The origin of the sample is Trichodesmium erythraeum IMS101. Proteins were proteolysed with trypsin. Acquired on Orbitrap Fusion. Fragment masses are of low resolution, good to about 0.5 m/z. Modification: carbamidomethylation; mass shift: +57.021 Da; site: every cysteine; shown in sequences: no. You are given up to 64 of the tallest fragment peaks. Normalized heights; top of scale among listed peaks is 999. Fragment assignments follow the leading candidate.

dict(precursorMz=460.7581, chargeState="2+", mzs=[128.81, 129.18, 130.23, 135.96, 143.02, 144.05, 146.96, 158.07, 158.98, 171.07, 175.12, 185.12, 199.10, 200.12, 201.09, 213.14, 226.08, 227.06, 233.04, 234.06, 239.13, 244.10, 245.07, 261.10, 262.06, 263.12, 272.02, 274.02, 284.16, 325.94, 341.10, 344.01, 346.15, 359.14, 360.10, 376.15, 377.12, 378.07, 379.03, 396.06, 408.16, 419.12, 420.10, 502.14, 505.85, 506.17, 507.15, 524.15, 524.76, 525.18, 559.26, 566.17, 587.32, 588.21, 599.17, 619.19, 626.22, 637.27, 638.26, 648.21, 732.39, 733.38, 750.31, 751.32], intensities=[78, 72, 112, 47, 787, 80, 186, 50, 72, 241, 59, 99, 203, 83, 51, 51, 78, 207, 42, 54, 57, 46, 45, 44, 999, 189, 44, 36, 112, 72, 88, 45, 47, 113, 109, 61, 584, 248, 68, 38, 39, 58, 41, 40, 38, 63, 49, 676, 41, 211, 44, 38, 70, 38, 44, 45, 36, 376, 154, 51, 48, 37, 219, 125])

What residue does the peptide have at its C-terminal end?
Lysine, K.

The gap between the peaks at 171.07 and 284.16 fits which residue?
The gap amounts to 113.09; the matching residue is leucine or isoleucine (L/I) at residue mass 113.08.

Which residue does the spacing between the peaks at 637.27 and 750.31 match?
The peaks are 113.04 apart, matching leucine or isoleucine (L/I) with residue mass 113.08.

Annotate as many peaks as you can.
{"146.96": "y1 +K", "262.06": "y2 +D", "377.12": "y3 +D", "637.27": "y5 +FL", "750.31": "y6 +I", "171.07": "b2 +IG", "284.16": "b3 +I", "244.10": "y2-H2O", "359.14": "y3-H2O", "619.19": "y5-H2O", "732.39": "y6-H2O", "143.02": "a2", "638.26": "y5+i", "751.32": "y6+i"}

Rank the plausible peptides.
#1 IGIFLDDK 90%
#2 IGILFDDK 5%

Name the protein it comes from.
Protein translocase subunit SecD (secD, Q10UU4), residues 219 to 226.

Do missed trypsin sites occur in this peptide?
Count: 0.

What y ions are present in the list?
y1, y2, y3, y5 and y6.

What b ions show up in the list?
b2 and b3.